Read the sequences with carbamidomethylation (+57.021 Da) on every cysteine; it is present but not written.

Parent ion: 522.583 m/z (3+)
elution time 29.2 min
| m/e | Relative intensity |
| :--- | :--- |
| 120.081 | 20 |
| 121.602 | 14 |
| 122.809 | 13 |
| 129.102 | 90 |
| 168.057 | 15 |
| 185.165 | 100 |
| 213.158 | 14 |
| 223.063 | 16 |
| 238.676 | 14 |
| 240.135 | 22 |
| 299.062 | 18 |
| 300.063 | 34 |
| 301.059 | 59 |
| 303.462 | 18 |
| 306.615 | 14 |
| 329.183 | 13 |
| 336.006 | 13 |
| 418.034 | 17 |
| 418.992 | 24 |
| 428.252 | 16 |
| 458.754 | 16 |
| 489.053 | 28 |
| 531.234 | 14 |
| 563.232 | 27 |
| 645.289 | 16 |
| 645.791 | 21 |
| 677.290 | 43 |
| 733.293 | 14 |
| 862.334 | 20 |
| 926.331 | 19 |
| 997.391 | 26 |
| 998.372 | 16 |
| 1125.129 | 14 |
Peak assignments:
926.331  y7
997.391  y8 +A
563.232  y9²⁺ +K
677.290  y11²⁺ +VE
213.158  b2 +IV
733.293  y6-CH4SO
862.334  y7-CH4SO
531.234  y9-CH4SO²⁺
645.289  y11-CH4SO²⁺
185.165  a2
329.183  internal EKA
428.252  internal VEKA
645.791  y11-CH4SO²⁺ isotope
Peptide: IVVEKAEGEM(+15.99)CER
Estimated probability: 0.90
Bonds covered: 4 of 12
Species: Bacillus atrophaeus
Neutral mass: 1564.727 Da
Residues whose order the peaks leave open: I1-V2, V3-E4, E7-R13

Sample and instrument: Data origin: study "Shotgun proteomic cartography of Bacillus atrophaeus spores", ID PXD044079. Sample origin: Bacillus atrophaeus ATCC 9372. Proteolysis was carried out with trypsin. The mass spectrometer was Q Exactive HF.